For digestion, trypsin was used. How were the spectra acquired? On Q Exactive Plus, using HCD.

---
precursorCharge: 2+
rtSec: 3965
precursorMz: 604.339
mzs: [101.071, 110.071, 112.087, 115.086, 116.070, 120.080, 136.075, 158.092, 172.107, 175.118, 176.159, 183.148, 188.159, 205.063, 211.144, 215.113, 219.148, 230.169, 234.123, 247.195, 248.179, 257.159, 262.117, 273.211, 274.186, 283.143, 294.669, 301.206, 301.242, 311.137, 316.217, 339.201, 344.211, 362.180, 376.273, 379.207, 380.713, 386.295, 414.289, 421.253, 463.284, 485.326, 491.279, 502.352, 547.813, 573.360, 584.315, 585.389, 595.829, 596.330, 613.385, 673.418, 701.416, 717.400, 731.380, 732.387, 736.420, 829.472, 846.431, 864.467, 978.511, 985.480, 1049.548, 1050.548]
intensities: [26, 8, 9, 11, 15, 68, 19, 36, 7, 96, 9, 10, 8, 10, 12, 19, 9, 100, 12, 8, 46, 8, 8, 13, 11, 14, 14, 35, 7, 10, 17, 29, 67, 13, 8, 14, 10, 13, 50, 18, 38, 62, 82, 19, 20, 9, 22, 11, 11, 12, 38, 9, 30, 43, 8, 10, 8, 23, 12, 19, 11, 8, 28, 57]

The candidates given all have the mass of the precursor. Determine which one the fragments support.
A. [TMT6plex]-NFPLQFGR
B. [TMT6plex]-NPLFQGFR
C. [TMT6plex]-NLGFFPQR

Candidate A: [TMT6plex]-NFPLQFGR.

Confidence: 0.99
Fragment ions: {"intact tag": 230.169, "y1": 175.118, "b2": 491.279, "imm. F": 120.080, "b1": 344.211, "y6": 717.400, "a2": 463.284, "y1-NH3": 158.092, "b4": 701.416, "PLQ internal": 339.201, "imm. Q": 101.071, "b5": 829.472, "y2-NH3": 215.113, "y7": 864.467, "a1": 316.217, "y3": 379.207, "y3-NH3": 362.180, "precursor-NH3++ M+1": 596.330, "precursor-NH3++": 595.829, "imm. R-NH3": 112.087, "a4": 673.418}